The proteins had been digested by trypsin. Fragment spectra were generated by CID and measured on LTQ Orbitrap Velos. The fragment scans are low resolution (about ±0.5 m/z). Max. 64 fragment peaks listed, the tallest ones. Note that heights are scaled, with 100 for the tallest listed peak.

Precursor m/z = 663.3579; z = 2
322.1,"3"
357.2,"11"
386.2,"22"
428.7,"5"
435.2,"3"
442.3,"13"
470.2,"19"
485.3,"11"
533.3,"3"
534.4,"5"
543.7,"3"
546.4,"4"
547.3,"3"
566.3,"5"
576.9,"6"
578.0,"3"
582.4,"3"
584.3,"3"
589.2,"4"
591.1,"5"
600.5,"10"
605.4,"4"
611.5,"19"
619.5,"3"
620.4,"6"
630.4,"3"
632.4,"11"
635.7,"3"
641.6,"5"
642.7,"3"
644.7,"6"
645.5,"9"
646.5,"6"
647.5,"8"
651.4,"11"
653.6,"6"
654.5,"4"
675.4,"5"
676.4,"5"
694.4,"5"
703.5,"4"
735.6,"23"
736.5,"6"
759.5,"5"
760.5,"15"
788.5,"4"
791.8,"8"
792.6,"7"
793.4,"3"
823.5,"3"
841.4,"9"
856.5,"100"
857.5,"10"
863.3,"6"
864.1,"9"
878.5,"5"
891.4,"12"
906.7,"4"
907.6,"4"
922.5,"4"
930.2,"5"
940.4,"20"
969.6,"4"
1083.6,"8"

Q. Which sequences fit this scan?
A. LENLPPEIWSK 99%

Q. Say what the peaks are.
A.
533.3	y4
759.5	y6
856.5	y7
969.6	y8
485.3	y8²⁺
1083.6	y9
357.2	b3
470.2	b4
442.3	a4
857.5	y7 iso1

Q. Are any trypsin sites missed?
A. There are none.

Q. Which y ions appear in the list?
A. y4, y6, y7, y8 and y9.